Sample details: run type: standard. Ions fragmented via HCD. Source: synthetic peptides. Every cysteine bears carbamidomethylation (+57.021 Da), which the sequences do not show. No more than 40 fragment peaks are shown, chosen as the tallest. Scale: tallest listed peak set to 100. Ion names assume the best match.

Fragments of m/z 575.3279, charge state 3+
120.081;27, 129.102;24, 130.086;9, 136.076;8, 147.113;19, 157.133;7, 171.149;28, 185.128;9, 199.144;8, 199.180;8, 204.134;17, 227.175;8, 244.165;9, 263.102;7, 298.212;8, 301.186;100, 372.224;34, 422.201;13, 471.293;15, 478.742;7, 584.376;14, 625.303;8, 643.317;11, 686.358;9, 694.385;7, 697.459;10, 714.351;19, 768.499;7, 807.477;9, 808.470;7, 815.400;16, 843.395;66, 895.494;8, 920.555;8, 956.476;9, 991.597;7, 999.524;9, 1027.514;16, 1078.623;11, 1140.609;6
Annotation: y1-18 at 129.102 | y1-17 at 130.086 | y1 at 147.113 | int(LA-28) at 157.133 | int(LA) at 185.128 | int(LL-28) at 199.180 | y2 at 204.134 | int(LL) at 227.175 | int(LAL) at 298.212 | y3 at 301.186 | y4 at 372.224 | b9^2+ at 422.201 | y5 at 471.293 | b10^2+ at 478.742 | y6 at 584.376 | b7-18 at 625.303 | b7 at 643.317 | a8 at 686.358 | y7 at 697.459 | b8 at 714.351 | y8 at 768.499 | a9 at 815.400 | b9 at 843.395 | b10 at 956.476 | a11 at 999.524 | b11 at 1027.514 | b12 at 1140.609
First choice: AGRDVGSAELALLVAPGK [99%]
Modifications: none
Elemental formula: C75H130N22O24
Share of listed intensity explained: 77%
Bonds covered: 11 of 17
Observed mass: 1722.962 Da
Stretches of unproven order: A1-S7